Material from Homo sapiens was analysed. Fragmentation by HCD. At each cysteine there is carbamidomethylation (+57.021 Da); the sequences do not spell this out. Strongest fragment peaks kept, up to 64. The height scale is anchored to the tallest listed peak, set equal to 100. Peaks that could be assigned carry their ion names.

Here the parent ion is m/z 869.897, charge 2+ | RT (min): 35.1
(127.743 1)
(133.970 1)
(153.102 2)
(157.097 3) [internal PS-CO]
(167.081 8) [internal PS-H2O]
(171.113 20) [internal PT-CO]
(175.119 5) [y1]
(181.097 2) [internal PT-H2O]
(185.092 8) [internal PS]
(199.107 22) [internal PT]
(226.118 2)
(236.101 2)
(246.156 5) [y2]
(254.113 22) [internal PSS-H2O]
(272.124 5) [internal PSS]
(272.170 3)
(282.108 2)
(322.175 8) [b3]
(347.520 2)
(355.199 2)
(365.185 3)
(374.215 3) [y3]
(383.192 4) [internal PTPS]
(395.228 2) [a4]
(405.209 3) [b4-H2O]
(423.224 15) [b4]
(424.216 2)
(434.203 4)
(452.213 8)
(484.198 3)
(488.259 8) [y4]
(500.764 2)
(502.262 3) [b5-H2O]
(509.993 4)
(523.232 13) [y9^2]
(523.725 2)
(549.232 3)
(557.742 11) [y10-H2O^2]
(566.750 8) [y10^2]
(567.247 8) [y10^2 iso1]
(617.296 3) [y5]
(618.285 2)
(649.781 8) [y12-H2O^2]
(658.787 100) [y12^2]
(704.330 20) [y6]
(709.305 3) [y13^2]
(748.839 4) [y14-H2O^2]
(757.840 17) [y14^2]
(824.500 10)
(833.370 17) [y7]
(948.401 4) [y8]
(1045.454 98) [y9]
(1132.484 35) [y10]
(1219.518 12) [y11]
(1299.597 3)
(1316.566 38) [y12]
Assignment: [Gln->pyro-Glu]-QLPTPSSPDESENQAR (0.99)
PTMs: cyclisation to pyroglutamate on the N-terminus | Chemical formula: C71H111N21O30 | Calculated mass: 1737.7806 Da | Explained intensity: 89% | Bonds covered: 14 of 15 | From protein: Arginase-2, mitochondrial (ARG2, P78540) | Measured neutral mass: 1737.779 Da | Residues the ladder does not order: Q1-L2